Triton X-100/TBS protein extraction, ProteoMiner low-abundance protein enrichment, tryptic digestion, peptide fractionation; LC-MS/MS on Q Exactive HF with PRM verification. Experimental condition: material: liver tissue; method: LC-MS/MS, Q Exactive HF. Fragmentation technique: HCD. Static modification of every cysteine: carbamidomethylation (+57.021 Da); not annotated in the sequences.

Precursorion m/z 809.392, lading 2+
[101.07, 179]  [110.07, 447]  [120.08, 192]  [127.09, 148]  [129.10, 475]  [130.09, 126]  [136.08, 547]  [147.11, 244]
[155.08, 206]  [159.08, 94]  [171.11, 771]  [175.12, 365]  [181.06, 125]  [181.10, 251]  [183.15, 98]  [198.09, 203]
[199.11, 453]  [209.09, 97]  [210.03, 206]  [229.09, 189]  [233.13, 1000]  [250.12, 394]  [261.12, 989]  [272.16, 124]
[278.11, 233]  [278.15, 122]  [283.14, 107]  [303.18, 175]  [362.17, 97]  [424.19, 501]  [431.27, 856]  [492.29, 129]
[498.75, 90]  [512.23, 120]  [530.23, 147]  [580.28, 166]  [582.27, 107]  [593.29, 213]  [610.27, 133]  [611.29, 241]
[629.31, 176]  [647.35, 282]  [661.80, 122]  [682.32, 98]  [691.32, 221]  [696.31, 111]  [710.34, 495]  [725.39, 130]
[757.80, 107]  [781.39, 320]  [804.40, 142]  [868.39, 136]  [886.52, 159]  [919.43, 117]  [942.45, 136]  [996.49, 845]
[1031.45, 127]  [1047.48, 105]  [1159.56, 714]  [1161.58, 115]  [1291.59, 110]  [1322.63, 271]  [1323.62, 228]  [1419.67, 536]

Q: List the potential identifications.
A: PTPYYWYTDQRK, 0.99

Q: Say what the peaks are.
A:
mz,ion
101.07,Q immonium
129.10,y1-H2O
130.09,y1-NH3
136.08,Y immonium
147.11,y1
171.11,a2
181.10,b2-H2O
199.11,b2
233.13,PY-CO internal
261.12,PY internal
278.15,b3-H2O
362.17,TPY internal
424.19,PYY internal
431.27,y3
498.75,y7(2+)
580.28,y8(2+)
610.27,PYYW internal
647.35,y5
661.80,y9(2+)
710.34,y10(2+)
996.49,y7
1159.56,y8
1322.63,y9
1419.67,y10

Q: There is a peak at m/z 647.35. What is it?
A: m/z 647.35, ion y5, the last 5 residues (TDQRK), charge 1+.